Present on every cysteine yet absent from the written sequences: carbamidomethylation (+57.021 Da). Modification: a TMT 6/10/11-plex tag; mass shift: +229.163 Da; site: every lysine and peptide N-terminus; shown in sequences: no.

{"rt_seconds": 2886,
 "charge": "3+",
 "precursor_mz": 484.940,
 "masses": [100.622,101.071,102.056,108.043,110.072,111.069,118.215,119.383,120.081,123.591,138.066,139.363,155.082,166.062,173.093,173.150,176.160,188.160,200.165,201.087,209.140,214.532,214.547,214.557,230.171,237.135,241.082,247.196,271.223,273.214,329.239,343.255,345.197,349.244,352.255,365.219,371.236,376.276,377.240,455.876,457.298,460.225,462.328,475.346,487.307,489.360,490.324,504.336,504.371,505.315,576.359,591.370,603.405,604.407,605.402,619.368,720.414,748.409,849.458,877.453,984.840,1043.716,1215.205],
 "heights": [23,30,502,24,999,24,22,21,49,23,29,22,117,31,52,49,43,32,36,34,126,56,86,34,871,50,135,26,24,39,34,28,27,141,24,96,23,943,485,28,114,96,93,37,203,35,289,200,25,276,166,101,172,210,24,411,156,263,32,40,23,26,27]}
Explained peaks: 102.056 imm E; 120.081 imm F; 173.093 int. EA-CO; 201.087 int. EA; 230.171 intact tag; 349.244 a1; 376.276 y1; 377.240 b1; 462.328 a2; 487.307 y2-H2O; 490.324 b2; 505.315 y2; 576.359 y3; 591.370 a3; 619.368 b3; 720.414 a4; 748.409 b4; 849.458 a5; 877.453 b5
Candidate sequences:
1. FLEEEAEK: secure, 99%
Modified residues: only the fixed ones; Theoretical neutral mass: 1451.7914 Da; Explained intensity: 60%; Source protein: Plectin (Plec, Q9QXS1); Measured neutral mass: 1451.798 Da; Order taken from the database: none

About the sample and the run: Sample: Mus musculus. The sample: material: skeletal muscle. Cleaved with trypsin. Acquisition instrument: Q Exactive HF.